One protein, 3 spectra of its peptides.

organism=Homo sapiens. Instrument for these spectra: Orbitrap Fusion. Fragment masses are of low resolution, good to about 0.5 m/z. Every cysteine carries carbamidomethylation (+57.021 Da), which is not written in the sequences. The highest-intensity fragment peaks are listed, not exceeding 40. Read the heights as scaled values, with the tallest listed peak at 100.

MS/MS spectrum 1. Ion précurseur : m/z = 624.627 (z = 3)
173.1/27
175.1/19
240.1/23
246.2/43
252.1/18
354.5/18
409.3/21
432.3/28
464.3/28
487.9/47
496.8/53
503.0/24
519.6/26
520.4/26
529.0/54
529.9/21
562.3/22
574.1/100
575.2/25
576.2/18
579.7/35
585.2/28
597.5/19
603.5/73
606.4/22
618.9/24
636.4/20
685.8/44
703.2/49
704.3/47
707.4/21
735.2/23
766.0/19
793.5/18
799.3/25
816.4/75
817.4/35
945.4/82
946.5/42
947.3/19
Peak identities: 574.1: y5 | 945.4: y8 | 816.4: y7 | 529.0: b8²⁺ | 703.2: y6 | 685.8: b11²⁺ | 246.2: y2 | 946.5: y8+i | 817.4: y7+i | 464.3: b7²⁺ or y8-H2O²⁺ | 585.2: b9²⁺ | 519.6: b8-H2O²⁺ | 799.3: b6 | 575.2: y5+i | 618.9: precursor-H2O³⁺ | 503.0: y4 | 175.1: y1 | 252.1: y4²⁺
ID: HRDM(ox)NEKELEAQEAR
P(correct): 0.99
Also possible: none in contention

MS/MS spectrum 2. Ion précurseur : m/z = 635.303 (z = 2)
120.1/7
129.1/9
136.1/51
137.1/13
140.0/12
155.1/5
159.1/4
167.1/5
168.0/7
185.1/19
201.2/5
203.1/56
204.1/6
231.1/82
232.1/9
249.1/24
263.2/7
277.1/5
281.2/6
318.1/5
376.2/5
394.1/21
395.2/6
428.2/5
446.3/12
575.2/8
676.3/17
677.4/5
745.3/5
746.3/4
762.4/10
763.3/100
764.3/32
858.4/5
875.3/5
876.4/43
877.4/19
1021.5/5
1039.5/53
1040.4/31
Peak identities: 763.3: y6 | 231.1: b2 | 203.1: a2 | 1039.5: y8 | 136.1: imm Y | 876.4: y7 | 764.3: y6+i | 1040.4: y8+i | 394.1: b3 | 185.1: y1 | 877.4: y7+i | 676.3: y5 | 446.3: y3 | 575.2: y4 | 168.0: y1-NH3 | 120.1: imm F | 281.2: y2-H2O | 395.2: b3+i | 745.3: y6-H2O | 376.2: b3-H2O | 167.1: y1-H2O | 428.2: y3-H2O | 1021.5: y8-H2O | 858.4: y7-H2O
ID: TEYISTEFNR(+10)
P(correct): 0.99
Also possible: none in contention

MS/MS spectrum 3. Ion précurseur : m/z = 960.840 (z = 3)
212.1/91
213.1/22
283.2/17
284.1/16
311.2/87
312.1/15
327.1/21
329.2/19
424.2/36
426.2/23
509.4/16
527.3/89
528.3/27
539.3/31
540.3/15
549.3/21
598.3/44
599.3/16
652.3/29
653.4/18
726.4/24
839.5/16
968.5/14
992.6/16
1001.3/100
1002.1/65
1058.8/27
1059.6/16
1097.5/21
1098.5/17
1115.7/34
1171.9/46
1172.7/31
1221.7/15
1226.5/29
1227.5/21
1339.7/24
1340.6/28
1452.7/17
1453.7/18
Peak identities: 1001.3: y18²⁺ | 527.3: y5 | 311.2: y3-H2O | 1171.9: y21²⁺ | 598.3: y6 | 539.3: b5 | 1226.5: y11 | 652.3: b6 | 528.3: y5+i | 1058.8: y19²⁺ | 726.4: y7 | 1339.7: y12 | 1097.5: y10 | 1227.5: y11+i | 549.3: y10²⁺ | 329.2: y3 | 1453.7: y13+i | 1098.5: y10+i | 1452.7: y13 | 599.3: y6+i | 839.5: y8 | 509.4: y5-H2O | 540.3: b5+i | 968.5: y9
ID: IDPNVLLDPADEK(+8)LLEEEIQAPTSSK(+8)
P(correct): 0.99
Also possible: none in contention

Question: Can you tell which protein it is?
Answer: RNA polymerase II-associated factor 1 homolog (PAF1, Q8N7H5).

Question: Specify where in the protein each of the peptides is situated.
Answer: IDPNVLLDPADEKLLEEEIQAPTSSK (94-119), TEYISTEFNR (134-143), HRDMNEKELEAQEAR (353-367).

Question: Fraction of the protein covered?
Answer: 10% (51 of 531 residues).